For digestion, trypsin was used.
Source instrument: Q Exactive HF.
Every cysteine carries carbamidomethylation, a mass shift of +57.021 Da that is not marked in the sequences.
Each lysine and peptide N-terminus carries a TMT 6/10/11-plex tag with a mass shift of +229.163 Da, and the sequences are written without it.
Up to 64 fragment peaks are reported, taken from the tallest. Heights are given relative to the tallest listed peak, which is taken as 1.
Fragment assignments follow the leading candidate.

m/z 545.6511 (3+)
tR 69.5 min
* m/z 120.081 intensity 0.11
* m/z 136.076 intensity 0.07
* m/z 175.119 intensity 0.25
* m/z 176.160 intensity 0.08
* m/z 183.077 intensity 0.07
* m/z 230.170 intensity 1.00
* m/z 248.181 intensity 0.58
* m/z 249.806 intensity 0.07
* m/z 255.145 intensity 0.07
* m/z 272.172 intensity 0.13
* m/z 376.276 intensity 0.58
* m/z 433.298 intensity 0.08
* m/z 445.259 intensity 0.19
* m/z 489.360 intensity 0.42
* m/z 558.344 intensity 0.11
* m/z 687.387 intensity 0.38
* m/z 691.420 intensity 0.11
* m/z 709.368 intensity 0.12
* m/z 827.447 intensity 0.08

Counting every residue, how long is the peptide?
11 amino acid residues.

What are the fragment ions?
[(376.276, "y1 +K"), (489.360, "y2 +L"), (691.420, "y4 +SD"), (445.259, "b2 +NT"), (558.344, "b3 +L"), (687.387, "b4 +E"), (827.447, "b6-H2O"), (230.170, "whole tag")]

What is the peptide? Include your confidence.
1) NTLEASVSDLK [0.99]